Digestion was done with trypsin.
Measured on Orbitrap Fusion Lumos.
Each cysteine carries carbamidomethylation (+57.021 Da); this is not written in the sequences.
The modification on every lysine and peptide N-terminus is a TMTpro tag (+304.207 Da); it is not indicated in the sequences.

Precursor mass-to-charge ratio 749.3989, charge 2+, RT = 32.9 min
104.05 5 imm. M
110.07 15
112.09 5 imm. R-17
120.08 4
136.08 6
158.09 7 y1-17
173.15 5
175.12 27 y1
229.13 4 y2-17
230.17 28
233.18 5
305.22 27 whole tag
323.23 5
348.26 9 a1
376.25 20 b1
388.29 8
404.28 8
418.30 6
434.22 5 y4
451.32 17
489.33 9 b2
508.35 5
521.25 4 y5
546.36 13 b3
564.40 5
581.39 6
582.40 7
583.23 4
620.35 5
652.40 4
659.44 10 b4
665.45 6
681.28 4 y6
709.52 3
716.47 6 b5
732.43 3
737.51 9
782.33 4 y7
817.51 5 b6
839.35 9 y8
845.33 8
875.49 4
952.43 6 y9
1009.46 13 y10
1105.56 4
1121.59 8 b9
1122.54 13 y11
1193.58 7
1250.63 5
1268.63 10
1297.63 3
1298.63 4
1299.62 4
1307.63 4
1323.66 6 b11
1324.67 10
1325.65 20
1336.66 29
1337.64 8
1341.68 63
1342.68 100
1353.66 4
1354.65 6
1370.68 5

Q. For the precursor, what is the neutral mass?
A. 1496.783 Da, the result of (m/z minus 1.00728) times 2.

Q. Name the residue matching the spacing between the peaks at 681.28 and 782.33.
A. The observed gap, 101.05, agrees with the residue mass of threonine (T), 101.05.

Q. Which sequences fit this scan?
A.
1. ALGLGTCSGMAR [near certain, 99%]

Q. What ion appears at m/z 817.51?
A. At m/z 817.51: b6, corresponding to the first 6 residues (ALGLGT), charge 1+.

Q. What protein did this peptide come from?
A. Synaptic vesicle 2-related protein (Svop, Q8BFT9), residues 458 to 469.

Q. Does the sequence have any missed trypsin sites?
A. Zero missed sites.

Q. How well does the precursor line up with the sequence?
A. Taking 749.3955 as the calculated m/z, the error equals +4.6 ppm.